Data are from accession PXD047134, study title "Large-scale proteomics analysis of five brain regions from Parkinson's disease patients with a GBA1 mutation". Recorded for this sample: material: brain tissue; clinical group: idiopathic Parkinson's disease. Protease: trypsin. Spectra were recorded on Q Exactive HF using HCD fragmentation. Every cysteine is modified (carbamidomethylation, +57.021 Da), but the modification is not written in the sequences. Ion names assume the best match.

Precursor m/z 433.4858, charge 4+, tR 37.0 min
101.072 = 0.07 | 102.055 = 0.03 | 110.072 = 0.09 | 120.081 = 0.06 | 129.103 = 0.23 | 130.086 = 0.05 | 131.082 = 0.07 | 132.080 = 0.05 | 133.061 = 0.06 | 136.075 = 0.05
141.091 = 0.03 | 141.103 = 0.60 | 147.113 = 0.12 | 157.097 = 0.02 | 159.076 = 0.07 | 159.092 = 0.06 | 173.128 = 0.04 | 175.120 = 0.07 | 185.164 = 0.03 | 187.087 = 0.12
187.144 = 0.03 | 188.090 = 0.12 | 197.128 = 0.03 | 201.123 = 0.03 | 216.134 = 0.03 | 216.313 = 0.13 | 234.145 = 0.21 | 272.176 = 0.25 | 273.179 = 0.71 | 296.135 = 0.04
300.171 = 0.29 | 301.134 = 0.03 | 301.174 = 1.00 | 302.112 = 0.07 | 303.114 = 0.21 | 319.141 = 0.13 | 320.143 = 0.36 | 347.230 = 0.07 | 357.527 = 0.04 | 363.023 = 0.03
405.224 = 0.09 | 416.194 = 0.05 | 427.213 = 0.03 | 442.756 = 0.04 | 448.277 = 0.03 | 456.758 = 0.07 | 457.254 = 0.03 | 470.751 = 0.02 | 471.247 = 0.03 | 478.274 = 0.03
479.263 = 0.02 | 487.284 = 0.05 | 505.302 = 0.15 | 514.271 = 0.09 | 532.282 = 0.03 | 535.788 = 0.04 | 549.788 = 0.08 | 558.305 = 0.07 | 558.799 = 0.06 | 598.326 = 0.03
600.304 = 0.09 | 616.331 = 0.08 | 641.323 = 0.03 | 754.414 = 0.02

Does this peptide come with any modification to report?
No, there is none to report.

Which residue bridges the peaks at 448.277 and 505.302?
gap=57.025; residue=glycine (G); residue mass=57.021

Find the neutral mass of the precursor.
Result 1729.914 Da; calc: (m/z − 1.00728) × 4.

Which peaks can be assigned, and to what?
147.113 [y1 +K], 234.145 [y2 +S], 347.230 [y3 +L], 448.277 [y4 +T], 505.302 [y5 +G], 479.263 [y14(3+)], 159.076 [b2 +SA], 296.135 [b3 +H], 456.758 [b9(2+)], 514.271 [b10(2+) +D], 549.788 [b11(2+) +A], 129.103 [y1-H2O], 130.086 [y1-NH3], 216.134 [y2-H2O], 487.284 [y5-H2O], 616.331 [y6-NH3], 131.082 [a2], 101.072 [Imm-Q], 110.072 [Imm-H], 120.081 [Imm-F]

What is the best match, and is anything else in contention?
SAHKGFKGVDAQGTLSK - 0.99

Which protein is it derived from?
Myelin basic protein (MBP, P02686), residues 270 to 286.